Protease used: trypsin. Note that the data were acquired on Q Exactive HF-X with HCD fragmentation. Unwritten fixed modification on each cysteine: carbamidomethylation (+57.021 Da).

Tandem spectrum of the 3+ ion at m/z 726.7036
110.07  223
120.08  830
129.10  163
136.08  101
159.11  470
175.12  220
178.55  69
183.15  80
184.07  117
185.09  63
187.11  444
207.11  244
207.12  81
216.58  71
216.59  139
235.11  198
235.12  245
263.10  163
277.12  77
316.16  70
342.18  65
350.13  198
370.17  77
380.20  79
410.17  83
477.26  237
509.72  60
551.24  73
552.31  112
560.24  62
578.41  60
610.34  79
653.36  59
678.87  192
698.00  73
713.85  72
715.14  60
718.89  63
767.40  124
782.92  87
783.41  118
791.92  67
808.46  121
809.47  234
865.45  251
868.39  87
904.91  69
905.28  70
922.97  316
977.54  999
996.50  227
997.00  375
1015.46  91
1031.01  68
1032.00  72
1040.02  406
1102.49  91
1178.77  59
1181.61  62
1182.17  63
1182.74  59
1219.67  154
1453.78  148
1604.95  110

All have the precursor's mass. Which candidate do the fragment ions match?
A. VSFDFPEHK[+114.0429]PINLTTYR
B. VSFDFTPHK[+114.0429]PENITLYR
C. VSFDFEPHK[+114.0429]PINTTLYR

Selected: C, VSFDFEPHK[+114.0429]PINTTLYR. Matching the b and y ions to the spectrum gives 13 for A, 8 for B and 15 for C.

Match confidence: very high
Explained peaks:
ion	m/z
Imm-H	110.07
Imm-F	120.08
Imm-Y	136.08
a2+	159.11
y1+	175.12
b2+	187.11
internal SF-CO	207.11
internal PH-CO	207.12
internal SF	235.11
internal PH	235.12
internal FD	263.10
internal FE	277.12
b3-H2O+	316.16
internal SFD	350.13
internal HK[+114.0429]	380.20
internal FDF	410.17
internal PHK[+114.0429]	477.26
y4+	552.31
y9++	610.34
y5+	653.36
y10++	678.87
y11-NH3++	718.89
y6+	767.40
y12-H2O++	782.92
y12-NH3++	783.41
y12++	791.92
y13++	865.45
y14++	922.97
y8+	977.54
y15++	996.50
y15++ iso1	997.00
y16-H2O++	1031.01
y16++	1040.02
y9+	1219.67
y11+	1453.78